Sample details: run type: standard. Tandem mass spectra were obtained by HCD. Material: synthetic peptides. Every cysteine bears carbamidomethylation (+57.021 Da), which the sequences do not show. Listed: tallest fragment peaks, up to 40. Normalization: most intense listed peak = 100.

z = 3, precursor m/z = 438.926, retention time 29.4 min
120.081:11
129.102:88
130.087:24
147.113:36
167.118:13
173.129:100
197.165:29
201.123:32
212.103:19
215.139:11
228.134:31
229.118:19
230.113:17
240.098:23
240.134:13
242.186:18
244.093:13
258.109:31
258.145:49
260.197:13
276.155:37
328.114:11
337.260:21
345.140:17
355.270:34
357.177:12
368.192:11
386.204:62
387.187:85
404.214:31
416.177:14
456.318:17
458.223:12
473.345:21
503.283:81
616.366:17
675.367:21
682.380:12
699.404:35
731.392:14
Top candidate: KLLTQDLVQEK
Certainty: firm, 99%
Chemical formula: C58H103N15O19; Order taken from the database: K1-L2
Labelled peaks: y1-H2O+ at 129.102; y1-NH3+ at 130.087; y1+ at 147.113; int. DL-CO at 201.123; int. TQ-H2O at 212.103; int. LT at 215.139; int. VQ at 228.134; int. DL at 229.118; int. TQ at 230.113; int. QE-H2O at 240.098; b2+ at 242.186; int. QD at 244.093; int. QE at 258.109; y2-H2O+ at 258.145; y2+ at 276.155; b3-H2O+ at 337.260; int. TQD at 345.140; b3+ at 355.270; int. QDL at 357.177; y3-H2O+ at 386.204; y3-NH3+ at 387.187; y3+ at 404.214; b4+ at 456.318; int. LTQD at 458.223; y4+ at 503.283; y5+ at 616.366; b6-NH3+ at 682.380; b6+ at 699.404; y6+ at 731.392